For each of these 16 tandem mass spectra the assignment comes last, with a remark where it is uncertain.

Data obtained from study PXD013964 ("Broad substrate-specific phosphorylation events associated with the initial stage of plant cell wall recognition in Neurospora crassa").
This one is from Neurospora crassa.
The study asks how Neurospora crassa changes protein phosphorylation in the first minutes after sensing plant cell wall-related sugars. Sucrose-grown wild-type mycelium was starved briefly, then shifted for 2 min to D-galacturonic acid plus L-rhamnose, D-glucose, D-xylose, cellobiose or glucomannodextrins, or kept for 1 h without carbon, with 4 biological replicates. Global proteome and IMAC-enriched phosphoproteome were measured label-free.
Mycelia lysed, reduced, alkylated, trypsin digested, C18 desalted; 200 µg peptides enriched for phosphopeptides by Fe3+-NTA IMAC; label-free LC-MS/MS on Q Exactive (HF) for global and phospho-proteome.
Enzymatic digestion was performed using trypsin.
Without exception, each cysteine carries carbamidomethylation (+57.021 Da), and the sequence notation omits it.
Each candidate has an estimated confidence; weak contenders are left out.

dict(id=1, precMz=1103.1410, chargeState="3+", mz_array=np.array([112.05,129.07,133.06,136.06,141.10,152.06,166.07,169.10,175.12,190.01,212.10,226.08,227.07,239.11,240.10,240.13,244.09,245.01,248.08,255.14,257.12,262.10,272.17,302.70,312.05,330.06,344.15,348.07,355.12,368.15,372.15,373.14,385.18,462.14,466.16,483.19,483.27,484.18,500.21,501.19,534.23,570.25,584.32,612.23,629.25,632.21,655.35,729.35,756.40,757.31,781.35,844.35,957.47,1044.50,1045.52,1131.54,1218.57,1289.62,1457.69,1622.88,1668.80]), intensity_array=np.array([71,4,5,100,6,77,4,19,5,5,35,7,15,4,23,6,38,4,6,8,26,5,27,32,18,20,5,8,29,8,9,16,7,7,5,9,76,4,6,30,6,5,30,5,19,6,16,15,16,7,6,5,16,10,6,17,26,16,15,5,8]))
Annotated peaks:
141.10: internal-PA-CO
169.10: internal-PA
175.12: y1
212.10: internal-PN
227.07: b2-H2O
240.13: internal-PAA
244.09: internal-DQ
255.14: y2-NH3
257.12: internal-QQ
262.10: internal-SSS
272.17: y2
344.15: internal-QQS
355.12: b3-H2O
372.15: internal-DQQ
373.14: b3
385.18: internal-QQQ
483.19: b4-H2O
483.27: y4
500.21: internal-DQQQ
501.19: b4
584.32: y5
612.23: b5-NH3
629.25: b5
655.35: y6
729.35: y15(2+)
756.40: y7
757.31: b6
844.35: b7
957.47: y9
1044.50: y10
1131.54: y11
1218.57: y12
1289.62: y13
1457.69: y15
1668.80: y17
Possible identities: {"[Acetyl]-SDQQQQSQPGSGTST[Phospho]PNPAASSSSNTATPNPR": 0.45, "[Acetyl]-SDQQQQSQPGSGTS[Phospho]TPNPAASSSSNTATPNPR": 0.20, "[Acetyl]-SDQQQQSQPGS[Phospho]GTSTPNPAASSSSNTATPNPR": 0.15, "[Acetyl]-SDQQQQSQPGSGT[Phospho]STPNPAASSSSNTATPNPR": 0.10}
These differ only in where the modification sits.
Taxon: Neurospora crassa

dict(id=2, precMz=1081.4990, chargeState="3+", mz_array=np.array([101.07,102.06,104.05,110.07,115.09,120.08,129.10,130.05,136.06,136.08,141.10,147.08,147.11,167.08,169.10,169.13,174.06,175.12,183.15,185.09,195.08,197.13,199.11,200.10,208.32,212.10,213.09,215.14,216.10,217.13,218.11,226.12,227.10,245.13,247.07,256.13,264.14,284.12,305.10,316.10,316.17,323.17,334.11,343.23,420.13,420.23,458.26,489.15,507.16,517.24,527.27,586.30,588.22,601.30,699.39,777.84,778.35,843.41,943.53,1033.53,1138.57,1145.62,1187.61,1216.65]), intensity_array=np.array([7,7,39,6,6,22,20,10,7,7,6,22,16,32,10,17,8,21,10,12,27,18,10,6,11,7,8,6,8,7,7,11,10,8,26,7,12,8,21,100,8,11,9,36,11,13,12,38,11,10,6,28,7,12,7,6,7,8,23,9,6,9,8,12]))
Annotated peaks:
101.07: immonium Q
104.05: immonium M
120.08: immonium F
129.10: y1-H2O
147.11: y1
174.06: b1
284.12: internal-PDA
305.10: b2
316.10: internal-MDS-H2O
316.17: internal-PFA
323.17: internal-PPQ
334.11: internal-MDS
343.23: y3
420.13: b3
420.23: internal-PPPQ
458.26: y4
489.15: b4-H2O
507.16: b4
588.22: b5-H2O
601.30: internal-PFAAVD
943.53: y9
1138.57: y23(2+)
1145.62: y11
1216.65: y12
Possible identities: {"[Acetyl]-MMDSVPS[Phospho]PPPQPSPDANGVATTPFAAVDPVK": 0.60, "[Acetyl]-MMDSVPSPPPQPS[Phospho]PDANGVATTPFAAVDPVK": 0.25}
These differ only in where the modification sits.
Taxon: Neurospora crassa

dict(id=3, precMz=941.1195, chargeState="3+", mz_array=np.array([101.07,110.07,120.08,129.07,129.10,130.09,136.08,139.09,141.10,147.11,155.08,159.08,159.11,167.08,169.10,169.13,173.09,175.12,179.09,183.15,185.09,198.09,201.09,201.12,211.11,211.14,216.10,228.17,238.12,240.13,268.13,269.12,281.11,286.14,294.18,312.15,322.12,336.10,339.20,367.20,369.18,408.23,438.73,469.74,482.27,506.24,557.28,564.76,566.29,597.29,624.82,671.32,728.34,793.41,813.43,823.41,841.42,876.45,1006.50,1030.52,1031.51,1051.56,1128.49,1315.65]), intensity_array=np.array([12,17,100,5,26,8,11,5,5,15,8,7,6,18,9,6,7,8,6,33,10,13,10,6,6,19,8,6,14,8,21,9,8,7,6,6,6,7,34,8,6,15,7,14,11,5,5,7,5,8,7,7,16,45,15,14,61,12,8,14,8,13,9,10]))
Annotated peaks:
101.07: immonium Q
110.07: immonium H
120.08: immonium F
129.10: y1-H2O
130.09: y1-NH3
141.10: internal-AP-CO
147.11: y1
155.08: internal-PG
159.08: internal-SA
167.08: internal-PS-H2O
169.10: internal-AP
183.15: internal-LP-CO
185.09: internal-PS
198.09: internal-QS-H2O
211.14: internal-LP
216.10: internal-QS
240.13: internal-AAP
268.13: internal-PST-H2O
286.14: internal-PST
294.18: y2
312.15: internal-PVD
336.10: internal-PGT[Phospho]
339.20: internal-PIQ
438.73: y8-H3PO4(2+)
469.74: b9(2+)
482.27: y4
564.76: y10(2+)
566.29: y11-H3PO4(2+)
597.29: y5
624.82: b12-H2O(2+)
671.32: b6
728.34: b7
793.41: y7
813.43: a8
823.41: b8-H2O
841.42: b8
876.45: y8-H3PO4
1030.52: y10-H3PO4
1051.56: b10
1128.49: y10
1315.65: y13-H3PO4
Possible identities: {"LGHSEFGLPIQSAAPSTPGT[Phospho]PVDSTFK": 0.99}
Chemical formula: C123H190N31O43P
Precursor error: -0.2 ppm
Backbone bonds with an ion: 11 of 26
Taxon: Neurospora crassa
Stretches of unproven order: L1-F6, Q11-T17, P18-T20, P21-V22, S24-T25

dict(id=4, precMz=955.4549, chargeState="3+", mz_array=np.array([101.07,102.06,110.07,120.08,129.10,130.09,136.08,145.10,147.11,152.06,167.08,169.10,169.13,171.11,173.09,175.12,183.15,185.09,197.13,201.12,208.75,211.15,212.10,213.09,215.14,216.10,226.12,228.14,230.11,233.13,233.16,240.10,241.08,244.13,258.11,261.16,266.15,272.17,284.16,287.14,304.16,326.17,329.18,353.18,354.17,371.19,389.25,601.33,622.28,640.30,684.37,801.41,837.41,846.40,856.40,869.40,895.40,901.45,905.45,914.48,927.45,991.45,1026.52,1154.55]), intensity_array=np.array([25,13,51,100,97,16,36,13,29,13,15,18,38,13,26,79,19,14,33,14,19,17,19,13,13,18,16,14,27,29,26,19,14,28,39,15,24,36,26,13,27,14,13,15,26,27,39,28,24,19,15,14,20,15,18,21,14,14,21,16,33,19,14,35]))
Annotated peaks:
101.07: a1
102.06: immonium E
110.07: immonium H
175.12: y1
230.11: a2
240.10: b2-H2O
241.08: b2-NH3
244.13: y4-NH3(2+)
258.11: b2
287.14: internal-ANT
326.17: internal-PDL
329.18: internal-NTL
353.18: b3-H2O
354.17: b3-NH3
371.19: b3
389.25: y3
601.33: y5
640.30: b6-NH3
684.37: y6-CH4SO
927.45: y8-CH4SO
991.45: y8
1026.52: y9-CH4SO
Possible identities: {"QELANTLLKPSTSSS[Phospho]HVNEM[Oxidation]PDLTR": 0.30, "QELANTLLKPSTSS[Phospho]SHVNEM[Oxidation]PDLTR": 0.20, "QELANTLLKPS[Phospho]TSSSHVNEM[Oxidation]PDLTR": 0.15, "QELANTLLKPSTS[Phospho]SSHVNEM[Oxidation]PDLTR": 0.10}
These differ only in where the modification sits.

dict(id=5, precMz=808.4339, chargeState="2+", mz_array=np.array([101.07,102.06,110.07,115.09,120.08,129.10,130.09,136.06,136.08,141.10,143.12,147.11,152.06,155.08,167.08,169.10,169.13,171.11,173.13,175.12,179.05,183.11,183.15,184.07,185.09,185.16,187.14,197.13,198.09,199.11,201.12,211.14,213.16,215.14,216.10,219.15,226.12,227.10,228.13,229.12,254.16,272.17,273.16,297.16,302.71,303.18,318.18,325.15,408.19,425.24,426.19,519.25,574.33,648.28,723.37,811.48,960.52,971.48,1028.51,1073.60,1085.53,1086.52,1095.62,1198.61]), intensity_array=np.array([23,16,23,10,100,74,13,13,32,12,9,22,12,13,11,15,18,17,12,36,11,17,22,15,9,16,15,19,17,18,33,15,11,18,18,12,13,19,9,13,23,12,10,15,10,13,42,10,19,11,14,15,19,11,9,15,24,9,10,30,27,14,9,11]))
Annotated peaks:
101.07: immonium Q
102.06: a1
175.12: y1
201.12: a2
229.12: b2
303.18: y2
325.15: b3-H2O
519.25: y4
960.52: y8
1073.60: y9
Possible identities: {"EVNTVLSQIISEQR": 0.90}
Chemical formula: C68H118N20O25
Precursor error: -2.8 ppm
Backbone bonds with an ion: 6 of 13
Taxon: Neurospora crassa
Stretches of unproven order: E1-V2, N3-V5, S7-I10, S11-E12

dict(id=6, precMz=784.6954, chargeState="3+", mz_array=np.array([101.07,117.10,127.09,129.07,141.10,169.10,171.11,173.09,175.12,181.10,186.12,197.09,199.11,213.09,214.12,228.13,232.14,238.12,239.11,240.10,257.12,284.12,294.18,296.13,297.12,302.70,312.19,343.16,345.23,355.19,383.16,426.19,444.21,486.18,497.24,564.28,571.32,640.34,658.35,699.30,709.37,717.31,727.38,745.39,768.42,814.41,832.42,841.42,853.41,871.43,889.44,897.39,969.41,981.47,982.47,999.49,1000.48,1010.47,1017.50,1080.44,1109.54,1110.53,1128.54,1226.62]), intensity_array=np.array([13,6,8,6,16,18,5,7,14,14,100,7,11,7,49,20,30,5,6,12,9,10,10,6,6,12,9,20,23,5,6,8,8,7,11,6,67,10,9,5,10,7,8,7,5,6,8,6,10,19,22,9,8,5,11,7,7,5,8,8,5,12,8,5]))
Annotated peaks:
101.07: immonium Q
171.11: internal-LG
173.09: internal-TA
175.12: y1
186.12: a2
197.09: b2-NH3
213.09: internal-DP
214.12: b2
228.13: internal-VQ
232.14: y2
257.12: internal-QQ
343.16: b3
345.23: y3
426.19: b4-H2O
444.21: b4
497.24: b5-H2O
564.28: y11-H2O(2+)
571.32: y5
640.34: y6-H2O
658.35: y6
699.30: b7-H2O
717.31: b7
727.38: y7-H2O
745.39: y7
814.41: y8-H2O
832.42: y8
871.43: y9-H2O
889.44: y9
897.39: b9-H3PO4
999.49: y10-H2O
1000.48: y10-NH3
1010.47: b10-H3PO4
1017.50: y10
1109.54: b11-H3PO4
1110.53: y21-H2O(2+)
1128.54: y11-NH3
1226.62: y12-H2O
Possible identities: {"NVETASDPT[Phospho]IVQQGSSSPELGR": 0.65, "NVETAS[Phospho]DPTIVQQGSSSPELGR": 0.15, "NVETASDPTIVQQGS[Phospho]SSPELGR": 0.10}
These differ only in where the modification sits.
Taxon: Neurospora crassa

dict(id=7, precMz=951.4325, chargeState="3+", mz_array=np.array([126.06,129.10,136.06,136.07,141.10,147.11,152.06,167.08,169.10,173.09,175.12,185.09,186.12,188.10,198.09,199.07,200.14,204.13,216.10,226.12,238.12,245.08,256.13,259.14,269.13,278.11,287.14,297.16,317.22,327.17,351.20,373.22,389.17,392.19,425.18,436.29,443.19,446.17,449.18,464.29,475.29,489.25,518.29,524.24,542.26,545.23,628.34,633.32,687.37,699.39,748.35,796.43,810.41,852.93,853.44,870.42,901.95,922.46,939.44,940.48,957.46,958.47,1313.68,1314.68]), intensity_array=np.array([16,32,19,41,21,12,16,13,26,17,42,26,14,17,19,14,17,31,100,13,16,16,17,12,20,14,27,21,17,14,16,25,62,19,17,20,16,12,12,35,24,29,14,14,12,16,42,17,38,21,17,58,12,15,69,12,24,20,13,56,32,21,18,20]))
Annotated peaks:
136.07: immonium Y
175.12: y1
226.12: internal-PAG
238.12: internal-SPA-H2O
256.13: internal-SPA
259.14: y2-NH3
297.16: internal-PAQ
327.17: internal-AGPT
373.22: y3
446.17: b5-NH3
518.29: y11-H2O(2+)
545.23: b6-NH3
628.34: y6
633.32: y13-NH3(2+)
699.39: y7
796.43: y8
940.48: y10
Possible identities: {"GGAYNVATTNPAQAS[Phospho]SDNLGSPAGPTPTR": 0.20, "GGAYNVATTNPAQASS[Phospho]DNLGSPAGPTPTR": 0.15, "GGAYNVATT[Phospho]NPAQASSDNLGSPAGPTPTR": 0.10, "GGAYNVAT[Phospho]TNPAQASSDNLGSPAGPTPTR": 0.10}
These differ only in where the modification sits.

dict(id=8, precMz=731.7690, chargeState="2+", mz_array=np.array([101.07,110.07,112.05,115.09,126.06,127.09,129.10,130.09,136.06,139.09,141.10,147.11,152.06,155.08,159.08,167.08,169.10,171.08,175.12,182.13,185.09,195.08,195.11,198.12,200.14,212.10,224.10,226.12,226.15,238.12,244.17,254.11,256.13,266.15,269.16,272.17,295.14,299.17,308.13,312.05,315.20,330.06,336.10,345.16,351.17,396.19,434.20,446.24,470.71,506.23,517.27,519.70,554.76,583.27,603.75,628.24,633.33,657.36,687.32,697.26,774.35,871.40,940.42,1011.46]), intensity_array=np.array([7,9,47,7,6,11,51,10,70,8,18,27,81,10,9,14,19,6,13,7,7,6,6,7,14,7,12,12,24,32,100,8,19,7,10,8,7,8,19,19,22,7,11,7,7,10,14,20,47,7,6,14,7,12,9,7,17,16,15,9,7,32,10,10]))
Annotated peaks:
129.10: y1-H2O
130.09: y1-NH3
147.11: y1
159.08: b2
226.12: internal-GPA
226.15: y2-H2O
238.12: b3-H2O
244.17: y2
256.13: b3
315.20: y3
336.10: internal-PAS[Phospho]
396.19: b5-H3PO4
446.24: y4
519.70: y10-H3PO4(2+)
603.75: y12-H3PO4(2+)
687.32: y7-H3PO4
774.35: y8-H3PO4
871.40: y9-H3PO4
Possible identities: {"TGPAS[Phospho]PSGS[Phospho]DMAPK": 0.75, "TGPAS[Phospho]PS[Phospho]GSDMAPK": 0.25}
These differ only in where the modification sits.
Taxon: Neurospora crassa

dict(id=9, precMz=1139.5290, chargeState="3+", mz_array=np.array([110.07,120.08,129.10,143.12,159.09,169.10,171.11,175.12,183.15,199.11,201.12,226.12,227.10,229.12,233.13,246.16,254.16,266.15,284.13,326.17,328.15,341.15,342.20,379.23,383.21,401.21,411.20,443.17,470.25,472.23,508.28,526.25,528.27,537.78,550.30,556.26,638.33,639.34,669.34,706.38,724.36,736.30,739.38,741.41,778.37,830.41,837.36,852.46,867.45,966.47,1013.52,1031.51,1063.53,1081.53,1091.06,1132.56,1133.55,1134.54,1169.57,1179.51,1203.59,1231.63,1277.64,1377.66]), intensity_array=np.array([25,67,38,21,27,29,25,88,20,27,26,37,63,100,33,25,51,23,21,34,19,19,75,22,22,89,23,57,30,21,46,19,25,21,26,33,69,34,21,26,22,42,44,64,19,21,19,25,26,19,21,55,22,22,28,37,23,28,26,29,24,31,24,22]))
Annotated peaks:
110.07: immonium H
120.08: immonium F
175.12: y1
246.16: y2
254.16: b2
341.15: internal-PEN
383.21: y3
470.25: y4
741.41: b7-H3PO4
1031.51: y11
1081.53: b10-H3PO4
1132.56: y12
1179.51: b10
1203.59: y13
1377.66: y15
Possible identities: {"RPFVAST[Phospho]PENPYAGAGATATSSATGGGGYGISHAR": 0.55, "RPFVAS[Phospho]TPENPYAGAGATATSSATGGGGYGISHAR": 0.35}
These differ only in where the modification sits.
Taxon: Neurospora crassa

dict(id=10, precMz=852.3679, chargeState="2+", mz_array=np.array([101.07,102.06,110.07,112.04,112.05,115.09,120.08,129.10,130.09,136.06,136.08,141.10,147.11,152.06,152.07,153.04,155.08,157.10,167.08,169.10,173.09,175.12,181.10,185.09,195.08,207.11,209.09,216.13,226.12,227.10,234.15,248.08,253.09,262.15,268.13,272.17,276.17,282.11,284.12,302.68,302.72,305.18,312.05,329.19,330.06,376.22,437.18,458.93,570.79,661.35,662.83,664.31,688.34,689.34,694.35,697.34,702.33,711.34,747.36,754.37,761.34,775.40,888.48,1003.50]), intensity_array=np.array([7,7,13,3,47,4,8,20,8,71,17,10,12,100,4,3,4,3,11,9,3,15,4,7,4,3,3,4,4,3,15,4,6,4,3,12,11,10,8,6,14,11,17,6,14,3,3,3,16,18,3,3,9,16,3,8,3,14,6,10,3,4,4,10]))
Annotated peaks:
110.07: immonium H
129.10: y1-H2O
130.09: y1-NH3
147.11: y1
185.09: a2
195.08: b2-H2O
216.13: y2-H2O
234.15: y2
282.11: b3-H3PO4
305.18: y3
376.22: y4
437.18: internal-PSHD
570.79: y11(2+)
661.35: y7
662.83: y13(2+)
664.31: internal-PSHDIN
697.34: y14-H3PO4(2+)
775.40: y8
888.48: y9
1003.50: y10
Possible identities: {"DPS[Phospho]PSHDINPSTAASK": 0.95}
Chemical formula: C67H107N20O30P
Precursor error: +0.8 ppm
Backbone bonds with an ion: 10 of 15
Taxon: Neurospora crassa
Stretches of unproven order: D1-S3, P4-S5, P10-T12

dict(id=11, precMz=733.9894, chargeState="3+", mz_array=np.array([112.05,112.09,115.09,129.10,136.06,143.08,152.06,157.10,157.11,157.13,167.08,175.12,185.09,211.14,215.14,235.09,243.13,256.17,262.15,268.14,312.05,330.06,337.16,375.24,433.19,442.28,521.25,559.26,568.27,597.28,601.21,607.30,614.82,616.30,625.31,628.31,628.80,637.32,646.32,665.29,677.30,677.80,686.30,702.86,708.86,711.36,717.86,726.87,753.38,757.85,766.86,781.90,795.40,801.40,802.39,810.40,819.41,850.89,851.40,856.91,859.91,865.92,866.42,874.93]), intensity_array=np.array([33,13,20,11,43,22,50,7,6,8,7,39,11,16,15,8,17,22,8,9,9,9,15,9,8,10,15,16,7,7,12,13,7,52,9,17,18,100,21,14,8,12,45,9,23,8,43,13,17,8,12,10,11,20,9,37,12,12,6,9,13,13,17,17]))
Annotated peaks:
112.09: immonium R-NH3
115.09: a2
143.08: b2
157.11: y1-H2O
175.12: y1
256.17: b3
262.15: y2
375.24: y3
637.32: b14-NH3(2+)
702.86: b15(2+)
766.86: y14-H3PO4(2+)
Possible identities: {"AALEGGAPGSSHVRNS[Phospho]SS[Phospho]LSR": 0.15, "AALEGGAPGSSHVRNSS[Phospho]S[Phospho]LSR": 0.10, "AALEGGAPGS[Phospho]S[Phospho]HVRNSSSLSR": 0.10, "AALEGGAPGSSHVRNS[Phospho]S[Phospho]SLSR": 0.10}
These differ only in where the modification sits.

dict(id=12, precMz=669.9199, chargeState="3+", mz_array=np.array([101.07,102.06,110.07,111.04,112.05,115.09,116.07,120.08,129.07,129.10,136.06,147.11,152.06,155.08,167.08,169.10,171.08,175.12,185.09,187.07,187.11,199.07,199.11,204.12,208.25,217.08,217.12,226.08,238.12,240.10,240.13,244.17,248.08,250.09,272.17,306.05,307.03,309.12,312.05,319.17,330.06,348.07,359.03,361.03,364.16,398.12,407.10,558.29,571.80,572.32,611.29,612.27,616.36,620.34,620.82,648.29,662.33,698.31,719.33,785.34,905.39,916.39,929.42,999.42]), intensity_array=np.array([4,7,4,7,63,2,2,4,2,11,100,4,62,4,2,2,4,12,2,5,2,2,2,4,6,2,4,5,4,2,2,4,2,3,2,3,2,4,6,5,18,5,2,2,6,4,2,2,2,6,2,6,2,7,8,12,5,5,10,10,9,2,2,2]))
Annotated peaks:
101.07: immonium Q
102.06: immonium E
120.08: immonium F
175.12: y1
199.07: b2-H2O
217.08: b2
648.29: y5
719.33: y6
905.39: y8
Possible identities: {"TDSGFGS[Phospho]ENGAGEAGCQQR": 0.50, "TDS[Phospho]GFGSENGAGEAGCQQR": 0.40}
These differ only in where the modification sits.
Taxon: Neurospora crassa

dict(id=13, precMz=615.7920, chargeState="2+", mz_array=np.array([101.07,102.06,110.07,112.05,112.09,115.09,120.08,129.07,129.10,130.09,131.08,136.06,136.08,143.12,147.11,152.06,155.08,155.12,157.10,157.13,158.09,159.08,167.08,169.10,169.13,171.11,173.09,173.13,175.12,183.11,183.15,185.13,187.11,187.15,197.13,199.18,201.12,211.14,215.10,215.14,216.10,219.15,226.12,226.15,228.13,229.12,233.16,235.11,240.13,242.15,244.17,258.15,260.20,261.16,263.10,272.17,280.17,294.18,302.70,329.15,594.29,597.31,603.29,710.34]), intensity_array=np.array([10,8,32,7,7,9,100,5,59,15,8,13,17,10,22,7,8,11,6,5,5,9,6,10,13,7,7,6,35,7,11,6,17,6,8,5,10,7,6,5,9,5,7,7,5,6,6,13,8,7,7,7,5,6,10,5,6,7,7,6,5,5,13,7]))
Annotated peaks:
101.07: immonium Q
102.06: immonium E
120.08: immonium F
129.10: y1-H2O
130.09: y1-NH3
147.11: y1
235.11: a2
263.10: b2
294.18: y2
Possible identities: {"FDFNGQEVFK": 0.90}
Chemical formula: C58H79N13O17
Precursor error: -1.8 ppm
Backbone bonds with an ion: 3 of 9
Taxon: Neurospora crassa
Stretches of unproven order: F1-D2, F3-V8

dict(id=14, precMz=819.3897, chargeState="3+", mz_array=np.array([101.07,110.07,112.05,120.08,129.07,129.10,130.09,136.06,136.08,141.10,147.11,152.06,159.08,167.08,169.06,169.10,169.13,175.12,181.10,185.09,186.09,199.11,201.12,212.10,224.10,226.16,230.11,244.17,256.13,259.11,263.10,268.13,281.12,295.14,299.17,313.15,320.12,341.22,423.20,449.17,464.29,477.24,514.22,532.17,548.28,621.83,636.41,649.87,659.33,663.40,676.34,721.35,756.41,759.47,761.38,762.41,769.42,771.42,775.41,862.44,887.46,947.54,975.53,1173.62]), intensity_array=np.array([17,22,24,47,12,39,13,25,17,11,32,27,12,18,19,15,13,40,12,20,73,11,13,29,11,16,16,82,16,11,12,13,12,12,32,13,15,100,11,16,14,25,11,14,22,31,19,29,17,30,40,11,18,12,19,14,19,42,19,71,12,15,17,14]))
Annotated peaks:
101.07: immonium Q
169.06: b2-NH3
175.12: y1
186.09: b2
212.10: internal-ASA-H2O
230.11: internal-ASA
299.17: b3
477.24: y4
548.28: y5
621.83: y12-H3PO4(2+)
659.33: b7
676.34: y6
775.41: y7
862.44: y8
975.53: y9
1173.62: y11
Possible identities: {"GQLMASAATTPSS[Phospho]PTISVQASTNR": 0.80, "GQLMASAATT[Phospho]PSSPTISVQASTNR": 0.10}
These differ only in where the modification sits.
Taxon: Neurospora crassa

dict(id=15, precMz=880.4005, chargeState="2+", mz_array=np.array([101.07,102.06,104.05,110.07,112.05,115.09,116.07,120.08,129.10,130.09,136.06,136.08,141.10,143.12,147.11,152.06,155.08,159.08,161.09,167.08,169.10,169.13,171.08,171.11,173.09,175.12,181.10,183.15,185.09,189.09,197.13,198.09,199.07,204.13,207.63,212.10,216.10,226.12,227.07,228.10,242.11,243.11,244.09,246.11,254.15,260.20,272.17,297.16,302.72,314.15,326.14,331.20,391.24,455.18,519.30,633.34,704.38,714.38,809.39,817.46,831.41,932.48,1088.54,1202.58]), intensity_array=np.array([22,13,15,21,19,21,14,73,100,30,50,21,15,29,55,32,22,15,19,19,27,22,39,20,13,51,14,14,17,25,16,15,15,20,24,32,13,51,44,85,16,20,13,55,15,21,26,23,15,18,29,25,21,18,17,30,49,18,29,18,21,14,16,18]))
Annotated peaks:
101.07: immonium Q
104.05: immonium M
129.10: y1-H2O
130.09: y1-NH3
147.11: y1
161.09: a2
171.08: b2-H2O
189.09: b2
228.10: b3-H2O
246.11: b3
260.20: y2
314.15: internal-ANQ
391.24: y3
519.30: y4
633.34: y5
704.38: y6
817.46: y7
831.41: p-H3PO4(2+)
932.48: y8
1088.54: y10-H3PO4
1202.58: y11-H3PO4
Possible identities: {"TSGLTNS[Phospho]SDIANQMIK": 0.70, "TSGLTNSS[Phospho]DIANQMIK": 0.30}
These differ only in where the modification sits.
Taxon: Neurospora crassa

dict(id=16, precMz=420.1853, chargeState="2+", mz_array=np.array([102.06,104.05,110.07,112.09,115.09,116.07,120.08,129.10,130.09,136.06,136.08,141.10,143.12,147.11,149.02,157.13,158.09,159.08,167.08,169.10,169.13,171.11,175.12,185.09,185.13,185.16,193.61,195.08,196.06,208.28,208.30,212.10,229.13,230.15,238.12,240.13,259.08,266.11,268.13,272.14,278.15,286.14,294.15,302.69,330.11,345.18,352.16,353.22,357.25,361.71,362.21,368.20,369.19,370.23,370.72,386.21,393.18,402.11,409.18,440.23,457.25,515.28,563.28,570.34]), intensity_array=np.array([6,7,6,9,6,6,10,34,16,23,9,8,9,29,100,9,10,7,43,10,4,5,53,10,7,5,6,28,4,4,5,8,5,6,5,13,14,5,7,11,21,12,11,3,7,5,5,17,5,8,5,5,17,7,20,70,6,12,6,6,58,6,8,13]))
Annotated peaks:
102.06: a1
104.05: immonium M
129.10: y1-H2O
130.09: y1-NH3
147.11: y1
259.08: b2-H2O
278.15: y2
330.11: b3-H2O
393.18: y3
563.28: y5
Possible identities: {"EM[Oxidation]AVDMK": 0.90}
Chemical formula: C33H58N8O13S2
Precursor error: -0.5 ppm
Backbone bonds with an ion: 4 of 6
Taxon: Neurospora crassa
Stretches of unproven order: E1-M2, A3-V4